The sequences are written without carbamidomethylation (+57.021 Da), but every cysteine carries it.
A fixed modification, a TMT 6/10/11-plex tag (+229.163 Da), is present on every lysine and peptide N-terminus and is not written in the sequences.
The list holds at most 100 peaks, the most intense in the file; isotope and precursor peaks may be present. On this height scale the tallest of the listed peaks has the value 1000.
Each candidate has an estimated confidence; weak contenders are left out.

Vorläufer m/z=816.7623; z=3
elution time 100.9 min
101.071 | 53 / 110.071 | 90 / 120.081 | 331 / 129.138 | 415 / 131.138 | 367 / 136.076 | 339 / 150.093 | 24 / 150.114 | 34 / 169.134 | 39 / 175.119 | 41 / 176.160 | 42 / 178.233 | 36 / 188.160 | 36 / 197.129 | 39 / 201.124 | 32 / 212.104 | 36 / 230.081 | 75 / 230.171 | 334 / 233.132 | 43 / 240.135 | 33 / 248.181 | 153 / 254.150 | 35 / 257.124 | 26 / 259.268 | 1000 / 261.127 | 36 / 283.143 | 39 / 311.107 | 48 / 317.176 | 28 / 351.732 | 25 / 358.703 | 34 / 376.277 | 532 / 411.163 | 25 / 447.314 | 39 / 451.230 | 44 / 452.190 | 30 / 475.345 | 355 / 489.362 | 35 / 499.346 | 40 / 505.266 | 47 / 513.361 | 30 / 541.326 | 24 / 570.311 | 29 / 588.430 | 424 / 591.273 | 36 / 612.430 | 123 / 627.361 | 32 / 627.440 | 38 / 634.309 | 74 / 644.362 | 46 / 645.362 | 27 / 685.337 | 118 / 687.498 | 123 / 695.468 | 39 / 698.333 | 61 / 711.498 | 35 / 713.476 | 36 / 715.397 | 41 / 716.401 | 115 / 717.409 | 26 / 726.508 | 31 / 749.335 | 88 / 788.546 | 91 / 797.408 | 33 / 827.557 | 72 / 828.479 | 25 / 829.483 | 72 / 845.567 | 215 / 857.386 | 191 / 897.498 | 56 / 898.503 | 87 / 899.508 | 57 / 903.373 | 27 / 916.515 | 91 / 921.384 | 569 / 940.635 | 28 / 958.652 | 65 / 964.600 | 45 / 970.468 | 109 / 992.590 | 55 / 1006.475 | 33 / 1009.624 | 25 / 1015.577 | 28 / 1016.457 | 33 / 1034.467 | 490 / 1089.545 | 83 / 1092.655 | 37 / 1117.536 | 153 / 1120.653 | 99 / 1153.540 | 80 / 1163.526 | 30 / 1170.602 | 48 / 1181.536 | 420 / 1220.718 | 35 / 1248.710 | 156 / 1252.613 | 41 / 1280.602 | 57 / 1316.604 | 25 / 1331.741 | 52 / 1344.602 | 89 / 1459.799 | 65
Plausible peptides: {"AGM[Oxidation]ENGDLFYM[Oxidation]LGTVLVK": "highly likely, 90%"}
Modifications: oxidation on M3 and oxidation on M11; Bonds covered: 9 of 17; Neutral mass: 2447.265 Da
Peak labels:
120.081  immonium F
129.138  reporter
131.138  reporter
136.076  immonium Y
230.171  whole tag
376.277  y_1
475.345  y_2
505.266  b_3
570.311  b_4-CH4SO
588.430  y_3
634.309  b_4
687.498  y_4
788.546  y_5
827.557  y_6-H2O
845.567  y_6
903.373  b_7-NH3
940.635  y_7-H2O
958.652  y_7
1016.457  b_8-NH3
1163.526  b_9-NH3

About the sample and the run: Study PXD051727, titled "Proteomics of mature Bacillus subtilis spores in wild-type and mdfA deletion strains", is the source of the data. organism=Bacillus subtilis PY79. Peptides were generated by digestion with trypsin. Instrument used: Orbitrap Fusion.